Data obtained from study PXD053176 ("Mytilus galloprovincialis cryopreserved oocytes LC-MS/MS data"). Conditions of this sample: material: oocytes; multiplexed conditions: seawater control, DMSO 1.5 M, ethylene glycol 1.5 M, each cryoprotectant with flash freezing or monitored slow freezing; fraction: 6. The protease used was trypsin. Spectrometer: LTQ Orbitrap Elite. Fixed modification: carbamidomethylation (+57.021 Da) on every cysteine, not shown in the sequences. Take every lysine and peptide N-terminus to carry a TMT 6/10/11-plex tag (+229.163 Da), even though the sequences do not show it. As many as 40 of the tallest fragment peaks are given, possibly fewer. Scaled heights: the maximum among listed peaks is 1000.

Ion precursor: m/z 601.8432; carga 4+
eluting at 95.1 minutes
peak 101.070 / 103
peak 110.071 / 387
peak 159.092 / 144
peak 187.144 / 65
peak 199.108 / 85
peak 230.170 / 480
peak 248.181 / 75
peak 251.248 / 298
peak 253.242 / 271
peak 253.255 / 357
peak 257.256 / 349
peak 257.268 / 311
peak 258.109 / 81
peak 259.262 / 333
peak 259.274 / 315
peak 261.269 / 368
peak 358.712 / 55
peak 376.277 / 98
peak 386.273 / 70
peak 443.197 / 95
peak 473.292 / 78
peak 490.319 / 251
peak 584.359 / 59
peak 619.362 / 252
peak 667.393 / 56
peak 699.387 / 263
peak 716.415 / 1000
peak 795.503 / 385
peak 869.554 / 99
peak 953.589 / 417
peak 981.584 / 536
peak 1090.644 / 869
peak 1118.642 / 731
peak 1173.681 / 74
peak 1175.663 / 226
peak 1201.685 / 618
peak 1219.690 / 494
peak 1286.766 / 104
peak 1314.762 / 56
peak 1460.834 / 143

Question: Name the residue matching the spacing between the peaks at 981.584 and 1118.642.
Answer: Delta = 137.058; match: histidine (H) (residue mass 137.059).

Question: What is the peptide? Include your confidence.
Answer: RPIAQWHTLQEVPEKN (high)

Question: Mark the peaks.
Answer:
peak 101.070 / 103 [imm. Q]
peak 110.071 / 387 [imm. H]
peak 159.092 / 144 [imm. W]
peak 187.144 / 65 [none]
peak 199.108 / 85 [none]
peak 230.170 / 480 [tag ion]
peak 248.181 / 75 [none]
peak 251.248 / 298 [none]
peak 253.242 / 271 [none]
peak 253.255 / 357 [none]
peak 257.256 / 349 [none]
peak 257.268 / 311 [none]
peak 258.109 / 81 [int. QE]
peak 259.262 / 333 [none]
peak 259.274 / 315 [none]
peak 261.269 / 368 [none]
peak 358.712 / 55 [y4²⁺]
peak 376.277 / 98 [none]
peak 386.273 / 70 [b1]
peak 443.197 / 95 [none]
peak 473.292 / 78 [y2-NH3]
peak 490.319 / 251 [y2]
peak 584.359 / 59 [int. PEK]
peak 619.362 / 252 [y3]
peak 667.393 / 56 [none]
peak 699.387 / 263 [y4-NH3]
peak 716.415 / 1000 [y4]
peak 795.503 / 385 [b5]
peak 869.554 / 99 [none]
peak 953.589 / 417 [a6]
peak 981.584 / 536 [b6]
peak 1090.644 / 869 [a7]
peak 1118.642 / 731 [b7]
peak 1173.681 / 74 [none]
peak 1175.663 / 226 [none]
peak 1201.685 / 618 [b8-H2O]
peak 1219.690 / 494 [b8]
peak 1286.766 / 104 [none]
peak 1314.762 / 56 [b9-H2O]
peak 1460.834 / 143 [b10]

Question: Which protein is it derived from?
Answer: Synaptotagmin-1 (MGAL_10B034808, A0A8B6EYT5), residues 408 to 423.

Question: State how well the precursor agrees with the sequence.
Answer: Calculated m/z: 601.8430; error: +0.3 ppm.

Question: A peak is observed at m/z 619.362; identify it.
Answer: The peak at m/z 619.362 comes from y3, that is, the last 3 residues (EKN), charge 1+.